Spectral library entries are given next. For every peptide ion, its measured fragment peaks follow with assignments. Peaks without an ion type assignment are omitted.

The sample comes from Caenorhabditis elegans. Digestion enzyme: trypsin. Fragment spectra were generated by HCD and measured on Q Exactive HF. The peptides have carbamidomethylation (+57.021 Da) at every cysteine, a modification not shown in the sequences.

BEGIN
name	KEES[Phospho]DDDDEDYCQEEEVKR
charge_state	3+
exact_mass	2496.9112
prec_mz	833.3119
m/z	Abund	label
175.119	100	y1
303.215	34	y2
402.280	44	y3
531.327	37	y4
660.367	36	y5
789.416	50	y6
800.652	32	precursor-98^3
917.474	50	y7
1077.495	46	y8
1160.377	33	b10-98
1258.357	43	b10
END
P(correct): 99%

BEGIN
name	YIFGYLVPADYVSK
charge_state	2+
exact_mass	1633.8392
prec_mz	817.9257
m/z	Abund	label
120.081	24	imm(F)
129.102	6	y1-18
136.076	100	imm(Y)
147.113	4	y1
205.097	4	FG internal
234.146	4	y2
249.160	89	a2
277.155	41	b2
284.125	17	PAD internal
368.160	30	FGY internal
433.245	4	GYLV internal
447.185	12	PADY internal
453.250	5	a4
481.245	25	b4
496.274	19	y4
546.256	20	PADYV internal
616.317	4	a5
644.301	4	b5
779.395	90	y7
878.460	26	y8
991.549	18	y9
1154.607	4	y10
1211.630	13	y11
1358.704	17	y12
END
P(correct): 99%

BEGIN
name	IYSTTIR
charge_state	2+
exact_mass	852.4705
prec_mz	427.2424
m/z	Abund	label
60.045	2	imm(S)
74.060	4	imm(T)
86.097	100	imm(L/I)
112.087	3	imm(R-17)
136.076	51	imm(Y)
158.092	2	y1-17
175.119	14	y1
249.160	27	a2
277.154	2	b2
288.202	1	y2
389.249	2	y3
490.300	2	y4
577.331	38	y5
722.376	2	y6-18
740.395	17	y6
END
P(correct): 99%

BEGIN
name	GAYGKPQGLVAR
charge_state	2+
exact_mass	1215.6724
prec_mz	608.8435
m/z	Abund	label
84.081	9	imm(K-17)
86.097	2	imm(L/I)
101.071	4	a2
129.066	2	b2
136.076	43	imm(Y)
175.119	7	y1
186.124	44	GK internal
221.092	2	YG internal
246.155	1	y2
274.119	2	b3-18
292.129	4	b3
321.156	4	a4
349.151	6	b4
349.189	10	YGK internal
370.724	9	y7^2
434.772	5	y8^2
459.232	1	b5-18
463.281	4	y9^2
515.328	4	y5
544.813	11	y10^2
643.387	4	y6
723.414	2	y7-17
740.441	100	y7
868.528	4	y8
925.554	9	y9
END
P(correct): 99%

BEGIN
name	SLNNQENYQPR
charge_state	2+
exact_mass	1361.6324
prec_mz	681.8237
m/z	Abund	label
173.128	100	a2
201.124	19	b2
272.171	87	y2
400.227	25	y3
563.296	23	y4
677.338	23	y5
806.378	22	y6
934.438	18	y7
END
P(correct): 99%